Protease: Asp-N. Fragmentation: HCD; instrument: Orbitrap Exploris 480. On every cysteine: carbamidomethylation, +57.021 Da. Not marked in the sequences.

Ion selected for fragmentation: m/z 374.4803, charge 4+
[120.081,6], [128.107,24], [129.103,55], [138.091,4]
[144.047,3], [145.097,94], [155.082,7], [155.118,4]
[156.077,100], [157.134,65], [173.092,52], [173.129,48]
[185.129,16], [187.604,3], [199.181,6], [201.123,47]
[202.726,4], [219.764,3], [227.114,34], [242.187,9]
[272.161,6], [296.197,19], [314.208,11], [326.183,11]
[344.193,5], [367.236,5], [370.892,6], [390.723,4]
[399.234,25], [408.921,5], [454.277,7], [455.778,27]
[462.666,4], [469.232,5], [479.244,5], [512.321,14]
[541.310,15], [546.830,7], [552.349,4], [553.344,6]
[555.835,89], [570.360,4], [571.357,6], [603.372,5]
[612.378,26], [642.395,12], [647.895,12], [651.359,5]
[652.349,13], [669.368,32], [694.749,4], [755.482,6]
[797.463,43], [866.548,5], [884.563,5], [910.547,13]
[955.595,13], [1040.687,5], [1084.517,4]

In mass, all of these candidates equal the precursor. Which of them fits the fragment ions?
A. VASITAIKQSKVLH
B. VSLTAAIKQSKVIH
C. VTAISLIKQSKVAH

C

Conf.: 99%
Peak identities: 145.10 [TA-CO internal], 155.08 [TA-H2O internal], 156.08 [y1], 157.13 [AI-CO internal], 173.09 [TA internal], 173.13 [a2], 185.13 [AI internal], 201.12 [b2], 227.11 [y2], 242.19 [IK internal], 272.16 [b3], 296.20 [ISL-H2O internal], 314.21 [ISL internal], 326.18 [y3], 344.19 [KQS internal], 367.24 [b4-H2O], 370.89 [y10+++], 390.72 [y7-NH3++], 399.23 [y7++], 454.28 [y4], 455.78 [y8++], 512.32 [y9++], 541.31 [y5], 546.83 [y10-H2O++], 555.84 [y10++], 603.37 [y11-H2O++], 612.38 [y11++], 647.90 [y12++], 651.36 [y6-H2O], 669.37 [y6], 797.46 [y7], 910.55 [y8]